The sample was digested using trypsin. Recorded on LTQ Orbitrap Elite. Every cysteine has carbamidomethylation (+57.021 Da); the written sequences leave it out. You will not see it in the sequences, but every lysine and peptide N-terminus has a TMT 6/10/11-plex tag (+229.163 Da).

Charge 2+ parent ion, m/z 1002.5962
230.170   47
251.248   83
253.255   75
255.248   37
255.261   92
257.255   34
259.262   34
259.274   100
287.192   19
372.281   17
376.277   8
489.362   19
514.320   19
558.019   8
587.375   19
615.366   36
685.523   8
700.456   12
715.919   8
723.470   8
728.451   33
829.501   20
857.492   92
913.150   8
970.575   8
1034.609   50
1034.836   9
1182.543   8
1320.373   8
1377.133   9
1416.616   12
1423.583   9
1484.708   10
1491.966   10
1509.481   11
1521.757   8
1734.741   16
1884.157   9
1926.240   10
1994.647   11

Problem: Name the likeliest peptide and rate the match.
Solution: GINTLEIPGLYDLK
Confidence in the match: 0.99

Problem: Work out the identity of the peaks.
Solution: 230.170 = intact tag, 287.192 = b1, 372.281 = a2, 376.277 = y1, 489.362 = y2, 514.320 = b3, 587.375 = a4, 615.366 = b4, 700.456 = a5, 728.451 = b5, 829.501 = a6, 857.492 = b6, 970.575 = b7, 1034.609 = y7

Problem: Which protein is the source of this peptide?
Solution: Disease resistance R13L4/SHOC-2-like LRR domain-containing protein (MGAL_10B073319, A0A8B6FMJ2), residues 26 to 39.

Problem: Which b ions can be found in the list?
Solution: b1, b3, b4, b5, b6 and b7.